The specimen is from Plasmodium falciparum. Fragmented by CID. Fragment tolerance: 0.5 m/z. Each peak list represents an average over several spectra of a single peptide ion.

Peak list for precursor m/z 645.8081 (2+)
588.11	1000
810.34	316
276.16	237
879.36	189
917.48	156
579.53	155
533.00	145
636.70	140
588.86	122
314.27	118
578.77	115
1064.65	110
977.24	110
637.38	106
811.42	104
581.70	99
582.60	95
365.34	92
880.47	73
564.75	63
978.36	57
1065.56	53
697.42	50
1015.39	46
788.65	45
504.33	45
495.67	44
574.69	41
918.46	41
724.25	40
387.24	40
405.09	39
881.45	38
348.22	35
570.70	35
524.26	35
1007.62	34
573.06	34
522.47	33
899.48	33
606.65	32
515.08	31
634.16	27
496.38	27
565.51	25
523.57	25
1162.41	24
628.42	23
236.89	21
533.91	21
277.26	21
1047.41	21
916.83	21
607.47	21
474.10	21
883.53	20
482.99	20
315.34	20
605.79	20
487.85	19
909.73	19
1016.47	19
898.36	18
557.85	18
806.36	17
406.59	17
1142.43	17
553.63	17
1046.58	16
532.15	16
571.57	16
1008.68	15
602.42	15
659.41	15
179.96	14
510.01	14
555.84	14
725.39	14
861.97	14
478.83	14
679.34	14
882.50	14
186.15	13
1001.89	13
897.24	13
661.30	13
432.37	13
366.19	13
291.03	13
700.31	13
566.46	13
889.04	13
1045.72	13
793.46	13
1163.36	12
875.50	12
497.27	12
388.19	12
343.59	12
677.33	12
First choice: KGKS(+79.97)LYEETR
P(correct): 99%
Mods: phosphorylation on S4; Molecular formula: C52H88N15O21P; Calculated monoisotopic mass: 1289.6017 Da; Intensity explained: 43%
Peaks accounted for: 810.34 = y6; 276.16 = y2; 879.36 = y7-H3PO4; 917.48 = b8-H3PO4; 533.00 = y9-H3PO4++; 636.70 = precursor-H2O++; 314.27 = b3; 1064.65 = y9-H3PO4; 977.24 = y7; 811.42 = y6 13C; 581.70 = y9++; 880.47 = y7-H3PO4 13C; 978.36 = y7 13C; 1065.56 = y9-H3PO4 13C; 697.42 = y5; 1015.39 = b8; 504.33 = y8-H3PO4++; 918.46 = b8-H3PO4 13C; 387.24 = y3-H2O; 405.09 = y3; 1007.62 = y8-H3PO4; 496.38 = b5-H3PO4; 1162.41 = y9; 1016.47 = b8 13C; 1008.68 = y8-H3PO4 13C; 659.41 = b6-H3PO4; 1163.36 = y9 13C